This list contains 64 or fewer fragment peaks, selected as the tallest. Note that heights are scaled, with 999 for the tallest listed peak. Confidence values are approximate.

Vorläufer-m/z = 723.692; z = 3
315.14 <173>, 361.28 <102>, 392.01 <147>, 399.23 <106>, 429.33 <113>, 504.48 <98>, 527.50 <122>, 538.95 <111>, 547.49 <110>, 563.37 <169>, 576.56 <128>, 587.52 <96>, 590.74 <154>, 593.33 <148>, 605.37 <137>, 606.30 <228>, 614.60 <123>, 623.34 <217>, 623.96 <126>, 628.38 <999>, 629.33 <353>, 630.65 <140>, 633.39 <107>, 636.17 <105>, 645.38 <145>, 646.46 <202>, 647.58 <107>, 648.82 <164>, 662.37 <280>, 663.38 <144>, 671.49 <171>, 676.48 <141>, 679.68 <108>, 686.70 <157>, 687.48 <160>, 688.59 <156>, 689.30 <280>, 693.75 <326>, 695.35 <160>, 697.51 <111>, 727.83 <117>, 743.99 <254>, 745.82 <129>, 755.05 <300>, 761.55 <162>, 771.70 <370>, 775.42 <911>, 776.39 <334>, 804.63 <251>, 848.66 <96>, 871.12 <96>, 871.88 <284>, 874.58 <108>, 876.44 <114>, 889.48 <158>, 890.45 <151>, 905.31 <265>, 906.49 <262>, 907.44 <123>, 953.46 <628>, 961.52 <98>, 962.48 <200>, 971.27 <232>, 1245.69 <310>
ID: DLYGNVVLSGGSTMFPGIADR
Estimated confidence: 99%
Not ruled out: n/a
Molecular formula: C95H149N25O31S | Bond coverage: 13 of 20 | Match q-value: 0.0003 | Order taken from the database: D1-L2, Y3-N5, G11-S12, P16-G17, A19-R21
Marked peaks: 361.28 -> y3, 504.48 -> y9^2, 563.37 -> b5, 576.56 -> y11^2, 623.34 -> b13-H2O^2, 628.38 -> y6, 629.33 -> y6 isotope, 662.37 -> b6, 663.38 -> b6 isotope, 761.55 -> b7, 771.70 -> b15^2, 775.42 -> y7, 776.39 -> y7 isotope, 848.66 -> b17^2, 874.58 -> b8, 889.48 -> y18^2 or y8-NH3, 906.49 -> y8, 907.44 -> y8 isotope, 961.52 -> b9, 971.27 -> y19^2, 1245.69 -> b13-H2O

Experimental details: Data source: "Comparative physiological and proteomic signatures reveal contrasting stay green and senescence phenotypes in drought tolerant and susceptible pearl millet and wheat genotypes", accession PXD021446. The study covers Triticum aestivum and [Pennisetum] glaucum subsp. monodii. Sample conditions: extract: total protein, SDS-PAGE pre-fractionated, in-gel tryptic digest. Protease used: trypsin. MS/MS on LTQ Orbitrap Elite, fragmentation by CID. MS2 resolution: low (0.5 m/z tolerance).